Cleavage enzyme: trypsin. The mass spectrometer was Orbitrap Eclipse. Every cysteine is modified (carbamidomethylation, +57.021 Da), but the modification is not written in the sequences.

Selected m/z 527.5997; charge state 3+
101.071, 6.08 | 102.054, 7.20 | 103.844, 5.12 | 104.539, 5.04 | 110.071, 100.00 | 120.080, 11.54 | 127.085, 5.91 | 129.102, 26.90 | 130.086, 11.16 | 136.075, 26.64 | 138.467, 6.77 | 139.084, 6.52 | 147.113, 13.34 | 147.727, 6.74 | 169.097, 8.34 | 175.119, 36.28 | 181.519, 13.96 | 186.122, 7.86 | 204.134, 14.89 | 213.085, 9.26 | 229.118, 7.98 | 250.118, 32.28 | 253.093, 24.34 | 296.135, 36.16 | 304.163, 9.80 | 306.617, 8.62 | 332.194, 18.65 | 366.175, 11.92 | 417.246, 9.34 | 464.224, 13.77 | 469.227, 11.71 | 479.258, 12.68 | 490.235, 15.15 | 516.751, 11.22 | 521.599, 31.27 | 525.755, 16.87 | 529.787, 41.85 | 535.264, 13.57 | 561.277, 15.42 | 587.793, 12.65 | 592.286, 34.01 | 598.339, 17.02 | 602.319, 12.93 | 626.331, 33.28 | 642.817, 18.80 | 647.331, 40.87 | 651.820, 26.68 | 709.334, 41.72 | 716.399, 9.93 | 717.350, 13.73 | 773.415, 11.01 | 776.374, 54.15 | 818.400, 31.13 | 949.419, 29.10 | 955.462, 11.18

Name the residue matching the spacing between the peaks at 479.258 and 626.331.
The gap comes to 147.073. The residue that fits is phenylalanine (F), residue mass 147.068.

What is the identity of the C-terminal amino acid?
K, that is, lysine.

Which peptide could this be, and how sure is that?
HDILFHTDAAQGAGK - 99%

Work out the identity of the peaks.
101.071 is Q immonium; 110.071 is H immonium; 120.080 is F immonium; 129.102 is y1-H2O; 130.086 is y1-NH3; 147.113 is y1; 186.122 is y2-H2O; 204.134 is y2; 229.118 is int DI; 253.093 is b2; 332.194 is y4; 366.175 is b3; 469.227 is y10-H2O 2+; 479.258 is b4; 490.235 is b8 2+; 516.751 is b9-H2O 2+; 521.599 is parent-H2O 3+; 525.755 is b9 2+; 561.277 is b10 2+; 598.339 is a5; 602.319 is y7; 626.331 is b5; 709.334 is b14-NH3 2+; 717.350 is y8; 818.400 is y9; 955.462 is y10

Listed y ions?
y1, y2, y4, y7, y8, y9 and y10.

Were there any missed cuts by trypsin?
No site was missed.

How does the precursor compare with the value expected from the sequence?
The error is +1.9 ppm relative to the theoretical m/z of 527.5987.